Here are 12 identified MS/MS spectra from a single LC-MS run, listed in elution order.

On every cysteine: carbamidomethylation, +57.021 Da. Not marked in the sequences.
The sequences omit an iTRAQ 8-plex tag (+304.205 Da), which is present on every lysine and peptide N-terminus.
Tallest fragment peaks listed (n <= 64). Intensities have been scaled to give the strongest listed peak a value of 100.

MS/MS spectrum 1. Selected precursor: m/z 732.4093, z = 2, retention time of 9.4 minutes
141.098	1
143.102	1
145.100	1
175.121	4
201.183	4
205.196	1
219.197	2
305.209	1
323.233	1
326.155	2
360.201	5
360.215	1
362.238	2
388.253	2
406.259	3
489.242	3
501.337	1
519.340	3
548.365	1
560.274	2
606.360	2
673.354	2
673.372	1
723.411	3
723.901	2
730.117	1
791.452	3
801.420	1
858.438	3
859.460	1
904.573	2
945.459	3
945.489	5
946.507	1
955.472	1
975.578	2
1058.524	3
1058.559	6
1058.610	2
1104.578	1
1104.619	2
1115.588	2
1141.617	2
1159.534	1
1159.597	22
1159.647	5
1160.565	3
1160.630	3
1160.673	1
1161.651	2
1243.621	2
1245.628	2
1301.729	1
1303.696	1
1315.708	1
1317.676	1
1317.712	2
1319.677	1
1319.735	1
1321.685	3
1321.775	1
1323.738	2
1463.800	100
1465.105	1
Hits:
1. TLSGQLAEGQR [confident]
PTMs: only the fixed ones | Formula: C54[13C]7H106N19[15N]O21 | Residues whose order the peaks leave open: none
Annotated peaks:
y1+: 175.121
y3+: 360.201
y4+: 489.242
y5+: 560.274
y6+: 673.354
y7+: 801.420
y8+: 858.438
y9+: 945.489
y10+: 1058.559
b1+: 406.259
b2+: 519.340
b5+: 791.452
b7+: 975.578
b8+: 1104.619
b9+: 1161.651
b2-H2O+: 501.337
precursor-H2O++: 723.411
precursor-NH3++: 723.901

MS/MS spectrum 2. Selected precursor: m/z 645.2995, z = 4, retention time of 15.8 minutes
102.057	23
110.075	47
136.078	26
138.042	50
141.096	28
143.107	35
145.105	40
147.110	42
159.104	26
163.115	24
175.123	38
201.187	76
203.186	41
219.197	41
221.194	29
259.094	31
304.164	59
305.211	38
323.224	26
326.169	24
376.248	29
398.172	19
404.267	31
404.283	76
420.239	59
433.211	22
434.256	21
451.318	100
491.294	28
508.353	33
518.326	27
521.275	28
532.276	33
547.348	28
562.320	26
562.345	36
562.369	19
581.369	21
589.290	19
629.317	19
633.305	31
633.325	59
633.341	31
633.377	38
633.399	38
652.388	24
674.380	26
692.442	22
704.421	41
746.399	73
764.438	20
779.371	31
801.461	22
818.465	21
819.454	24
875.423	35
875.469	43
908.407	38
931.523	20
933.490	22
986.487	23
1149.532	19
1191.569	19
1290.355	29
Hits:
1. DTEEEPSGLSGEEFDGSGK [fairly confident]
PTMs: only the fixed ones | Formula: C94[13C]14H168N26[15N]2O44 | Residues whose order the peaks leave open: T2-E4, P6-G8, L9-D15, G16-G18
Annotated peaks:
y1+: 451.318
y4+: 652.388
b1+: 420.239
b4+: 779.371
b5+: 908.407
b8+: 1149.532
tag ion: 305.211

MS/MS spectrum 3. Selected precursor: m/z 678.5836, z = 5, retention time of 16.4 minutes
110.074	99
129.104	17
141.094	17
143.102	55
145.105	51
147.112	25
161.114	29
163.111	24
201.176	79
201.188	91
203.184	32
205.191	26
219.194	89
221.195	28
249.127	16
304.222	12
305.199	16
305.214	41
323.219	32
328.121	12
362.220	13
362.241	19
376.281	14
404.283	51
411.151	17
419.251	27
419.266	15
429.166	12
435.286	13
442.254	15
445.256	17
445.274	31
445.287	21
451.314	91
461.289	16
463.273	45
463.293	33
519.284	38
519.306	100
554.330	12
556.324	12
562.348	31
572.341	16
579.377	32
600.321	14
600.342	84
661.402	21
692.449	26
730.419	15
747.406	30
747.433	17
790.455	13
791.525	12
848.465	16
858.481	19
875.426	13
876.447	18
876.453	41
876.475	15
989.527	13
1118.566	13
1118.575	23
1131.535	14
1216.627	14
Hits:
1. GTHFEIEVKPDDTVTEVKK [fairly confident]
PTMs: only the fixed ones | Formula: C124[13C]28H250N36[15N]4O45 | Residues whose order the peaks leave open: V8-K18
Annotated peaks:
y1+: 451.314
b1+: 362.241
b2+: 463.273
b3+: 600.342
b4+: 747.406
b5+: 876.453
b6+: 989.527
b7+: 1118.575
b2-H2O+: 445.274
b8-H2O++: 600.321
a2+: 435.286
a3+: 572.341
imm(H): 110.074
tag ion: 305.214

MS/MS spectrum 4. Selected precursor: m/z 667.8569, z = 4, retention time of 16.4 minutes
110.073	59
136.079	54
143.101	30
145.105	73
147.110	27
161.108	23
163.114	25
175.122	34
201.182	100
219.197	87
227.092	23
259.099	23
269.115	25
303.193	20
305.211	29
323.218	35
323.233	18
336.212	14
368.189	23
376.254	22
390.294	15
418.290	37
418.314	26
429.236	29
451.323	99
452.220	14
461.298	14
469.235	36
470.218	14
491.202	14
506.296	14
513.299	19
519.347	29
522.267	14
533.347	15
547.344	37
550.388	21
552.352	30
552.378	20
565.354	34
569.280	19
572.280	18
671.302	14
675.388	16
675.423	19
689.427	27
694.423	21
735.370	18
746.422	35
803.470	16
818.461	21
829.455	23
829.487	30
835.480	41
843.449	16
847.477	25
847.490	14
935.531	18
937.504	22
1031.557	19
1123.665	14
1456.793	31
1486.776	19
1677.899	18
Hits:
1. LEQATITGGSGNVEATGNNVK [fairly confident]
PTMs: only the fixed ones | Formula: C98[13C]14H190N32[15N]2O40 | Taxon: Arachis hypogaea | Residues whose order the peaks leave open: I6-T16, G17-N19
Annotated peaks:
y1+: 451.323
y2+: 550.388
y5+: 835.480
b1+: 418.290
b2+: 547.344
b3+: 675.388
b4+: 746.422
b5+: 847.477
y2-NH3+: 533.347
y5-NH3+: 818.461
b5-H2O+: 829.487
a1+: 390.294
a2+: 519.347
internal SGN: 259.099
tag ion: 305.211

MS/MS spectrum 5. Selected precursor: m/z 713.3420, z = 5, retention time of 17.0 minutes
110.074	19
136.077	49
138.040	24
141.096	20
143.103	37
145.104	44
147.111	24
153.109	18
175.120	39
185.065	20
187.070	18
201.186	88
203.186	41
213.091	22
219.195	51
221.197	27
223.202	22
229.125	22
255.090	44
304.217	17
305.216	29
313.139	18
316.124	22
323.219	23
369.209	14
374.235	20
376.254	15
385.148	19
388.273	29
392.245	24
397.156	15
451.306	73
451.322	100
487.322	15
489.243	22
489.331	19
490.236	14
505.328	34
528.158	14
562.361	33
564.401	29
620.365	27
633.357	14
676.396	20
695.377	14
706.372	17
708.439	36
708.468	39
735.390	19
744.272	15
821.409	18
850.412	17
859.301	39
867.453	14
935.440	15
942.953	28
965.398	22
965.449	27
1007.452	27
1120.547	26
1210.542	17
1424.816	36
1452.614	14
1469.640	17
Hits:
1. SIDDDDEDNEKPTNGEEDDLGSLK [fairly confident]
PTMs: only the fixed ones | Formula: C126[13C]21H236N37[15N]3O61 | Taxon: Arachis hypogaea | Residues whose order the peaks leave open: E7-E10, P12-L20, G21-S22
Annotated peaks:
y1+: 451.322
y2+: 564.401
y4+: 708.468
b1+: 392.245
b2+: 505.328
b3+: 620.365
b4+: 735.390
b5+: 850.412
b6+: 965.449
b10+: 1452.614
b11++: 942.953
b2-H2O+: 487.322
internal NEK: 676.396
tag ion: 305.216

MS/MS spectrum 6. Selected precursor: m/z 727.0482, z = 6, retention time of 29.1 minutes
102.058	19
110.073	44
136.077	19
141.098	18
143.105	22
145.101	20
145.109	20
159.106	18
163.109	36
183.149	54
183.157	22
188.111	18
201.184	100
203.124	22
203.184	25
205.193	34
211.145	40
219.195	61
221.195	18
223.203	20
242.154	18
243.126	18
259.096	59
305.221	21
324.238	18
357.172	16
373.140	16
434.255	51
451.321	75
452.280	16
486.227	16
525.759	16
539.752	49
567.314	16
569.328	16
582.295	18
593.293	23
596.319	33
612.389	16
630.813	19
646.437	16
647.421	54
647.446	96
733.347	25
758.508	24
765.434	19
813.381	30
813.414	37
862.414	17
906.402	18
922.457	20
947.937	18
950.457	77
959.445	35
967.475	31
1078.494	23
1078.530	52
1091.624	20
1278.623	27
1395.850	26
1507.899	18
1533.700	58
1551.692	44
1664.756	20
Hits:
1. EYESHQLSGESMETPLLQDQELLGDSGKPVK [fairly confident]
PTMs: only the fixed ones | Formula: C168[13C]21H306N47[15N]3O64S | Residues whose order the peaks leave open: Y2-S4, L7-S8, G9-S11, M12-E13, T14-L23, G24-D25, S26-K28, P29-V30
Annotated peaks:
y1+: 451.321
y3+: 647.446
y6++: 612.389
y8+: 1395.850
b1+: 434.255
b4+: 813.381
b5+: 950.457
b6+: 1078.494
b6++: 539.752
b8+: 1278.623
b11+: 1551.692
b13++: 906.402
b8-H2O++: 630.813
b11-H2O+: 1533.700
b12-H2O+: 1664.756
b14-H2O++: 947.937
a2+: 569.328
a5+: 922.457
internal PLLQD: 567.314
imm(H): 110.073
imm(Y): 136.077

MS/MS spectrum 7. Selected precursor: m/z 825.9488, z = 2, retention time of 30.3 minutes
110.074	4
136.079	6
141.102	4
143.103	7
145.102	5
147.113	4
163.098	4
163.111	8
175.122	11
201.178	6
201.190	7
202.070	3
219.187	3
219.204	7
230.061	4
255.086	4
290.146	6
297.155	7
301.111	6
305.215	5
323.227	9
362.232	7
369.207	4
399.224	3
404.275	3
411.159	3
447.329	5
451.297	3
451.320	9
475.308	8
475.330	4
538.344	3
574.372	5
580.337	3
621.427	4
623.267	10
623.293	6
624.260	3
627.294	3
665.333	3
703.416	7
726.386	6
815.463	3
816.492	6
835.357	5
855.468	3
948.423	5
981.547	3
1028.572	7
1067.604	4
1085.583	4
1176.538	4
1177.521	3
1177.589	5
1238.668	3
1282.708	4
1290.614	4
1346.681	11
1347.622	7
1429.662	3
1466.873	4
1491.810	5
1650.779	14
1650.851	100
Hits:
1. GLVELPDGFEDR [confident]
PTMs: only the fixed ones | Formula: C66[13C]7H115N18[15N]O24 | Taxon: Arachis hypogaea | Residues whose order the peaks leave open: P6-D7, F9-E10
Annotated peaks:
y1+: 175.122
y2+: 290.146
y5+: 623.267
y7+: 835.357
y8+: 948.423
y10+: 1176.538
b1+: 362.232
b2+: 475.308
b3+: 574.372
b4+: 703.416
b5+: 816.492
b7+: 1028.572
b8+: 1085.583
b8-H2O+: 1067.604
a2+: 447.329
precursor+: 1650.851

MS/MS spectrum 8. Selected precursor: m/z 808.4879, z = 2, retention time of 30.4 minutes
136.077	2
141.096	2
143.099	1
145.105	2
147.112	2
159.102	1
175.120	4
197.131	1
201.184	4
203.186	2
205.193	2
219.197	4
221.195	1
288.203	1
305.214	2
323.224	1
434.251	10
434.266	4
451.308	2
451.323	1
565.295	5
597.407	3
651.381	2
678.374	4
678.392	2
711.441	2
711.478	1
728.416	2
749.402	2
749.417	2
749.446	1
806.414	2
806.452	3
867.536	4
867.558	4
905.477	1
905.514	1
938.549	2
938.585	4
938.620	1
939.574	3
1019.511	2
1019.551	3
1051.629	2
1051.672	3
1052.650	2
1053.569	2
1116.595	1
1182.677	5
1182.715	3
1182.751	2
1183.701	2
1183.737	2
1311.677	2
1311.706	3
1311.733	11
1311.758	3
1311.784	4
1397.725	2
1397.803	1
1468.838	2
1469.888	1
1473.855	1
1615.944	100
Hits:
1. EMLAGVNPVIIR [confident]
PTMs: only the fixed ones | Formula: C65[13C]7H126N19[15N]O19S | Residues whose order the peaks leave open: V9-I10
Annotated peaks:
y1+: 175.120
y2+: 288.203
y5+: 597.407
y6+: 711.441
y8+: 867.536
y8++: 434.266
y9+: 938.585
y10+: 1051.672
y11+: 1182.715
b1+: 434.251
b2+: 565.295
b3+: 678.374
b4+: 749.417
b5+: 806.452
b6+: 905.514
b7+: 1019.551
b8+: 1116.595
b10-NH3+: 1311.733
precursor+: 1615.944
tag ion: 305.214

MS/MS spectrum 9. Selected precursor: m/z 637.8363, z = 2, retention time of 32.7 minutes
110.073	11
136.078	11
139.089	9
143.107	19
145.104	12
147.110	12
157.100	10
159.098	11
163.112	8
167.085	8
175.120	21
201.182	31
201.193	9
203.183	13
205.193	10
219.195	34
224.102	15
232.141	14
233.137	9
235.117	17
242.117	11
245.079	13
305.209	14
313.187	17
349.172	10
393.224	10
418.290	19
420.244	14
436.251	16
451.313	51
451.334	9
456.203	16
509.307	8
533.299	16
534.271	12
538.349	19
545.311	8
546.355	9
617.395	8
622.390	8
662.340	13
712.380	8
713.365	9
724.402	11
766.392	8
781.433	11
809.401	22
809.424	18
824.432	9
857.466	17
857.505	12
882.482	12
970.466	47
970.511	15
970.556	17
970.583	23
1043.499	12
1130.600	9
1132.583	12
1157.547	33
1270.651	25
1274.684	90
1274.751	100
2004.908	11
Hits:
1. GFIMEFAR [fairly confident]
PTMs: only the fixed ones | Formula: C52[13C]7H91N14[15N]O14S | Residues whose order the peaks leave open: G1-F2, M4-E5, F6-A7
Annotated peaks:
y1+: 175.120
y3+: 393.224
y6+: 766.392
b2+: 509.307
b3+: 622.390
b5+: 882.482

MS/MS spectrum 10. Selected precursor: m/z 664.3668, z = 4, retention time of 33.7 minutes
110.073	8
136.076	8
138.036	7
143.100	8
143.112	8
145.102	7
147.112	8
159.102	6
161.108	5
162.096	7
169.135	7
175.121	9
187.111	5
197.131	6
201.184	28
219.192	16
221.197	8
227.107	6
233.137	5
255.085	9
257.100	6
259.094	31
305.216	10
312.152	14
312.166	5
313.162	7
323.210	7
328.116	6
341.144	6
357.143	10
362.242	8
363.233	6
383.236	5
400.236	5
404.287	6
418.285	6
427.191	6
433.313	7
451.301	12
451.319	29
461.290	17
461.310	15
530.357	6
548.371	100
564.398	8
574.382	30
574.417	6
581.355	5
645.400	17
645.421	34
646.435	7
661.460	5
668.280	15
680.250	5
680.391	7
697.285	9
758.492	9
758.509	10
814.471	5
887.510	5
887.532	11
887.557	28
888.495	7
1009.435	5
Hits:
1. GVLALEPENPGSDPVDVIPK [fairly confident]
PTMs: only the fixed ones | Formula: C105[13C]14H196N28[15N]2O37 | Taxon: Arachis hypogaea | Residues whose order the peaks leave open: G1-V2, P7-V17
Annotated peaks:
y1+: 451.319
y2+: 548.371
y3+: 661.460
b2+: 461.310
b3+: 574.382
b4+: 645.421
b5+: 758.509
b6+: 887.557
y2-H2O+: 530.357
a2+: 433.313
internal PEN: 341.144
internal PGSD: 357.143
tag ion: 305.216

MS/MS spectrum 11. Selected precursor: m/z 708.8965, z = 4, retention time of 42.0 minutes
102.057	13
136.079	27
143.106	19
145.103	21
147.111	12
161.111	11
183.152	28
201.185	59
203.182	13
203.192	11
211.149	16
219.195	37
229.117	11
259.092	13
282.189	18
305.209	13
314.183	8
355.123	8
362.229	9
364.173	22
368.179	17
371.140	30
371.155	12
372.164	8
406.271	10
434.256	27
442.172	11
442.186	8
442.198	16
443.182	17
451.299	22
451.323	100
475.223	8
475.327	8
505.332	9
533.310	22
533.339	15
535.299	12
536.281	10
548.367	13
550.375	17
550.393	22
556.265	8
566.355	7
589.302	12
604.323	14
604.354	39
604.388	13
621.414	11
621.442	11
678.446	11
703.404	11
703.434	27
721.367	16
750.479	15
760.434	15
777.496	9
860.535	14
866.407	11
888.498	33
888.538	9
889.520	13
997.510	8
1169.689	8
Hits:
1. EVAVGQPIAITVEDAGDIEAVK [fairly confident]
PTMs: only the fixed ones | Formula: C111[13C]14H210N30[15N]2O41 | Taxon: Arachis hypogaea | Residues whose order the peaks leave open: V2-A3, G5-Q6, P7-A9, I10-I18
Annotated peaks:
y1+: 451.323
y2+: 550.393
y3+: 621.414
y4+: 750.479
b1+: 434.256
b3+: 604.354
b4+: 703.434
b6+: 888.498
b9+: 1169.689
y3-NH3+: 604.388
a2+: 505.332

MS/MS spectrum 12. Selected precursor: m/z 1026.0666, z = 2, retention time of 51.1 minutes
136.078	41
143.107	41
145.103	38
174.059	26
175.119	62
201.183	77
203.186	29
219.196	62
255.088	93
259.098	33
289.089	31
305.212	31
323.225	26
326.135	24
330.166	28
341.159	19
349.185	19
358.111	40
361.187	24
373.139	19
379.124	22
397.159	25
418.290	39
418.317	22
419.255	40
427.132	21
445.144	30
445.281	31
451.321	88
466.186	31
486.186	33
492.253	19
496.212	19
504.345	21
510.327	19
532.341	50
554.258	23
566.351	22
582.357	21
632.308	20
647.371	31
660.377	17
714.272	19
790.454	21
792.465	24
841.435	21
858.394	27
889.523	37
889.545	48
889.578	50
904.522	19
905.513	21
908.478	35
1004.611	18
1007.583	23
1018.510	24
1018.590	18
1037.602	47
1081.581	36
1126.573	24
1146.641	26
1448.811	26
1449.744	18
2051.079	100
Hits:
1. LNASQSLELAFIVADR [fairly confident]
PTMs: only the fixed ones | Formula: C84[13C]7H151N24[15N]O28 | Residues whose order the peaks leave open: A3-S6, L9-V13, A14-D15
Annotated peaks:
y1+: 175.119
y3+: 361.187
y8+: 904.522
y10+: 1146.641
b1+: 418.290
b2+: 532.341
b6+: 905.513
b7+: 1018.590
a2+: 504.345
tag ion: 305.212

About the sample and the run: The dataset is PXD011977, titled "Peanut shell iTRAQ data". Sample organism: Arachis hypogaea. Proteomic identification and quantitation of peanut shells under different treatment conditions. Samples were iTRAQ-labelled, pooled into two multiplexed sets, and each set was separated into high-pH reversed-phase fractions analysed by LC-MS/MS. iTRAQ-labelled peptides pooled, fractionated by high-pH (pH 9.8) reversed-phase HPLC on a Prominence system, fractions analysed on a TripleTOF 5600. Experimental condition: run type: fraction series; material: shell; extract: high-pH reversed-phase peptide fraction; itraq channels: mixed treatment conditions. The digest was prepared with trypsin. The instrument was TripleTOF 5600.